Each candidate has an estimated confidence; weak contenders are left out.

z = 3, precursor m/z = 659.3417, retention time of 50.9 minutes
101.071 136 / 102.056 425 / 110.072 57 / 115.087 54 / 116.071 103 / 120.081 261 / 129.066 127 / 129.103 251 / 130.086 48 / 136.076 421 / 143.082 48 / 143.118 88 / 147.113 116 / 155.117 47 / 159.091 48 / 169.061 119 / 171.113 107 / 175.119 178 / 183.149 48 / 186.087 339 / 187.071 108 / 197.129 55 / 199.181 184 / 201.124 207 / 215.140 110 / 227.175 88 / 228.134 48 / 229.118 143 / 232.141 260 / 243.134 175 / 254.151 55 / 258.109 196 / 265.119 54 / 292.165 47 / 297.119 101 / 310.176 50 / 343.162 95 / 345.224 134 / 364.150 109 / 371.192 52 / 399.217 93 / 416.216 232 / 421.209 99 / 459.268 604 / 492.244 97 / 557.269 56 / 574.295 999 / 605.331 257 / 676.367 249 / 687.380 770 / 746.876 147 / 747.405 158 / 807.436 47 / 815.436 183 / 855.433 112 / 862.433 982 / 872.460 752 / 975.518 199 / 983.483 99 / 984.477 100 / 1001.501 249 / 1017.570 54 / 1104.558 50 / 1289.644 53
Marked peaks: [(101.071, "Q immonium"), (102.056, "E immonium"), (115.087, "internal AA-CO"), (136.076, "Y immonium"), (143.082, "internal AA"), (143.118, "internal LG-CO"), (171.113, "internal LG"), (175.119, "y1"), (186.087, "internal GQ"), (187.071, "internal AD"), (201.124, "internal DL-CO"), (215.140, "internal LE-CO"), (228.134, "internal NL"), (229.118, "internal DL"), (232.141, "y2"), (243.134, "internal LE"), (258.109, "internal AAD"), (292.165, "b2"), (343.162, "internal IDN"), (345.224, "y3"), (364.150, "internal YEA"), (371.192, "internal LAAD"), (399.217, "y7-H2O++"), (421.209, "b3"), (459.268, "y4"), (492.244, "b4"), (557.269, "y5-NH3"), (574.295, "y5"), (605.331, "b5"), (676.367, "b6"), (687.380, "y6"), (747.405, "b7"), (815.436, "y7"), (855.433, "y8-NH3"), (862.433, "b8"), (872.460, "y8"), (975.518, "b9"), (983.483, "y9-H2O"), (984.477, "y9-NH3"), (1001.501, "y9"), (1104.558, "b10"), (1289.644, "b12")]
Shortlist:
1. KYEALAADLEGQIDNLGR 0.99
PTMs: none; Calculated monoisotopic mass: 1975.0011 Da; Precursor error: +1.1 ppm; Matched intensity: 81%; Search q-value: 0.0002; Observed mass: 1975.003 Da; Residues the ladder does not order: K1-Y2

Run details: The material is from Macrostomum lignano. Sample conditions: strain: DV1; material: tail tissue; extract: deglycosylated. The peptides result from digestion with trypsin. Tandem mass spectra were obtained on Q Exactive by means of HCD fragmentation.